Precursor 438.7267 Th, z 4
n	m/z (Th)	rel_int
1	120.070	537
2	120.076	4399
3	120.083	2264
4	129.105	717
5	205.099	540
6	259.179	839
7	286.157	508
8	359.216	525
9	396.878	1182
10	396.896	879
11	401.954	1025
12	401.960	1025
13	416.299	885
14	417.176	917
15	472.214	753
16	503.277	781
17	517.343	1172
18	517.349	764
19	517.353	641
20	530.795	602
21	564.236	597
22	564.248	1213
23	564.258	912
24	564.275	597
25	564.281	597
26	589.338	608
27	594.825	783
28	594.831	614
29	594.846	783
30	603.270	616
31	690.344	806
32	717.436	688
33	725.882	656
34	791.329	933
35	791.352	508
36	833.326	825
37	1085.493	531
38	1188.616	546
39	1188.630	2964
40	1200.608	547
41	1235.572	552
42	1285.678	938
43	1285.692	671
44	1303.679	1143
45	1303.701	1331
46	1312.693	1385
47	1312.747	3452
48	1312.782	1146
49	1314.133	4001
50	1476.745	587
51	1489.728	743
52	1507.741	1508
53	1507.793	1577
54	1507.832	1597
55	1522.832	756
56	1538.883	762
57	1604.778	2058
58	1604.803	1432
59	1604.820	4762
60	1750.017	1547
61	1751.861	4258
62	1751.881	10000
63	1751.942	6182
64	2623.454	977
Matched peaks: 416.299: y3, 517.343: y4, 259.179: y4++, 717.436: y6, 359.216: y6++, 1188.630: y10, 594.825: y10++, 396.878: y10+++, 1303.679: y11, 725.882: y12++, 1507.741: y13, 1604.803: y14, 401.960: y14++++, 564.248: b5, 1235.572: b11, 129.105: y1-H2O, 1285.678: y11-H2O, 1489.728: y13-H2O, 1751.881: p, 417.176: PGFD internal, 472.214: DERA internal, 120.083: imm. F
Possible identities: {"FPGFDERADAETLRK": 0.99}
Modified residues: none | Formula: C77H118N22O25 | Calculated mass: 1750.8638 Da | Mass error: +7.9 ppm | Matched intensity: 36% | Backbone bonds with an ion: 8 of 14 | Species: Homo sapiens | Observed mass: 1750.878 Da | Residues whose order the peaks leave open: E6-D9, A10-E11, L13-K15

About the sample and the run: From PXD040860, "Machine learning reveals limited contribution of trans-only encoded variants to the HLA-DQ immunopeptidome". organism=Homo sapiens. Conditions of this sample: run type: fraction series; strain: IHW09075; material: HLA-homozygous B lymphoblastoid cells; medium: RPMI with 15% fetal bovine serum and sodium pyruvate; extract: HLA-DQ-bound peptides (SPVL3 antibody affinity eluate); fraction: RP-HPLC fraction 20. Undigested sample; no protease applied. Acquired on TripleTOF 5600.